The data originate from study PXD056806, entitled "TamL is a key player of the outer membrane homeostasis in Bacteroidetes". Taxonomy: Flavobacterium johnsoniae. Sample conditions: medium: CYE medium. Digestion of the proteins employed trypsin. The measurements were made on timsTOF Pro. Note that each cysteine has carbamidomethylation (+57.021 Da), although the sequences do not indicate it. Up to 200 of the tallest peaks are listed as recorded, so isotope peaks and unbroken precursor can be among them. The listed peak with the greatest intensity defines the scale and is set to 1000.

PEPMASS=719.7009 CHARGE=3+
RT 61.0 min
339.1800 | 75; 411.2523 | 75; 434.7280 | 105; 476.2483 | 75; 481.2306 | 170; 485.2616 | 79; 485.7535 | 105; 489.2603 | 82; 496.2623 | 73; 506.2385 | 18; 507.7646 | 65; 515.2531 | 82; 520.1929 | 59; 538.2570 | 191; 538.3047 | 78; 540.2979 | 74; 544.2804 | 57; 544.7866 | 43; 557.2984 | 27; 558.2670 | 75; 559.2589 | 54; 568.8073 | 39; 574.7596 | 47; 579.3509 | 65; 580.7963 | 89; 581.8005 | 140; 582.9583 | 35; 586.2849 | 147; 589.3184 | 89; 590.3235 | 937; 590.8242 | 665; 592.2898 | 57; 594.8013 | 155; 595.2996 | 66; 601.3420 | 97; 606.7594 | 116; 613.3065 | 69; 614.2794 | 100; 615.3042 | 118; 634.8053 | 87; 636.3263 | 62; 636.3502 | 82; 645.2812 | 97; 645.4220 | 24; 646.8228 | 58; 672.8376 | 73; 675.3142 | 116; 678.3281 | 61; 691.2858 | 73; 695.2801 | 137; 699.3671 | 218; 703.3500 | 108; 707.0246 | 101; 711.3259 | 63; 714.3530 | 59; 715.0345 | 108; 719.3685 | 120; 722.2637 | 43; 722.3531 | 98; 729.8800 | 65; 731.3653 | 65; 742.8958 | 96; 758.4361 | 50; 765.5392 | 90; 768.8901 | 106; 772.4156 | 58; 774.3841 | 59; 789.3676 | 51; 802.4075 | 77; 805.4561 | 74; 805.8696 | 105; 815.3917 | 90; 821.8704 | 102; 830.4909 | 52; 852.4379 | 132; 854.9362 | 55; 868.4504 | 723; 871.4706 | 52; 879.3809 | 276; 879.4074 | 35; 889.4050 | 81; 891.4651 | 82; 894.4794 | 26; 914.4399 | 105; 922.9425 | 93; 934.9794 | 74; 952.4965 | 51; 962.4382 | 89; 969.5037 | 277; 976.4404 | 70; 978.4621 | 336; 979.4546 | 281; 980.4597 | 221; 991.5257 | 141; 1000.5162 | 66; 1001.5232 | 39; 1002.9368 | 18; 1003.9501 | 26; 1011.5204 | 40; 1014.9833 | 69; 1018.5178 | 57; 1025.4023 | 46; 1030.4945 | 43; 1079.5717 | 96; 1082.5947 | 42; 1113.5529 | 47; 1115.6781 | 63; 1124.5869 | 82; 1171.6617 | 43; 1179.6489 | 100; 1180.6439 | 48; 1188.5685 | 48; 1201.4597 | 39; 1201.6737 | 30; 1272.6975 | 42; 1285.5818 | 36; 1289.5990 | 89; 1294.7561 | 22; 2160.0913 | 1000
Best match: KM[Oxidation]AQTTSDVPITPAGVYSFK
Assignment confidence: 90%
PTMs: oxidation on M2
Elemental formula: C96H153N23O31S
Monoisotopic mass: 2156.0824 Da
Precursor mass error: -0.7 ppm
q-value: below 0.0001
Source protein: Outer membrane protein beta-barrel domain-containing protein (Fjoh_1311, A5FKD0)
Species: Flavobacterium johnsoniae
Precursor neutral mass: 2156.081 Da
Stretches of unproven order: M2-D8, P13-V16, Y17-K20
Annotation: y8++ at 434.7280; y9-H2O++ at 476.2483; y9++ at 485.2616; b10++ at 538.2570; y4 at 544.2804; b5-H2O at 558.2670; b5-NH3 at 559.2589; y11-NH3++ at 581.8005; b11-NH3++ at 586.2849; y11++ at 590.3235; y11++ 13C at 590.8242; b11++ at 594.8013; b11++ 13C at 595.2996; b12-H2O++ at 636.3263; b8-CH4SO at 815.3917; y8 at 868.4504; b8 at 879.3809; y9-NH3 at 952.4965; y9 at 969.5037; b9 at 978.4621; y19++ at 1014.9833; y10 at 1082.5947; b11-CH4SO at 1124.5869; y11 at 1179.6489; y11 13C at 1180.6439